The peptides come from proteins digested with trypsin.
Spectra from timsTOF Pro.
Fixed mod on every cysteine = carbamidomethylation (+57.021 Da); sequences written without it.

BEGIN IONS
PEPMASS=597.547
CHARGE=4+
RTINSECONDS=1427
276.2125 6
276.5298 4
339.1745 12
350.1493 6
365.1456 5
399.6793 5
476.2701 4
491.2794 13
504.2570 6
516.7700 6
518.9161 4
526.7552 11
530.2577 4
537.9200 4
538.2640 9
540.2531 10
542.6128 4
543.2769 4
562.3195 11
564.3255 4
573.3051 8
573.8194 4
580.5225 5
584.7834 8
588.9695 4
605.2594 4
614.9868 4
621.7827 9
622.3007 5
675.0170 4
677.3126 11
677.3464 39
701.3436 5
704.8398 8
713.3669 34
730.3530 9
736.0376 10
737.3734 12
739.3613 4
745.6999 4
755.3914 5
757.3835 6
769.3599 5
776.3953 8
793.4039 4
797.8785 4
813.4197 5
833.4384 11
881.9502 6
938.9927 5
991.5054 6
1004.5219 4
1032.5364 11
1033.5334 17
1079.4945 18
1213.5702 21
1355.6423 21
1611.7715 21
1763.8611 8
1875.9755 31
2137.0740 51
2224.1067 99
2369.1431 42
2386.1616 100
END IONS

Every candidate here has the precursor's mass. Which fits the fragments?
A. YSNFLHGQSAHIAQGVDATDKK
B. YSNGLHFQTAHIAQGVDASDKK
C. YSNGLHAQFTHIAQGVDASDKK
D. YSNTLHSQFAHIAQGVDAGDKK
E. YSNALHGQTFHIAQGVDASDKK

Candidate A.

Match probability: 0.99
Marked peaks: y21 = 2224.1067, y20 = 2137.0740, y6 = 677.3464, y18 = 1875.9755, b15 = 1611.7715, b12 = 1355.6423, y4 = 491.2794, y6^2 = 339.1745, y5 = 562.3195, y8 = 833.4384, y10 = 1032.5364, b11^2 = 621.7827, y11^2 = 573.3051, b13-18^2 = 704.8398, y15-17^2 = 776.3953, y10^2 = 516.7700, y17^2 = 881.9502, b14-17^2 = 769.3599, y16^2 = 813.4197, b3 = 365.1456, b15-17^2 = 797.8785, b14^3 = 518.9161, y19^3 = 675.0170, y16^3 = 542.6128, b15^3 = 537.9200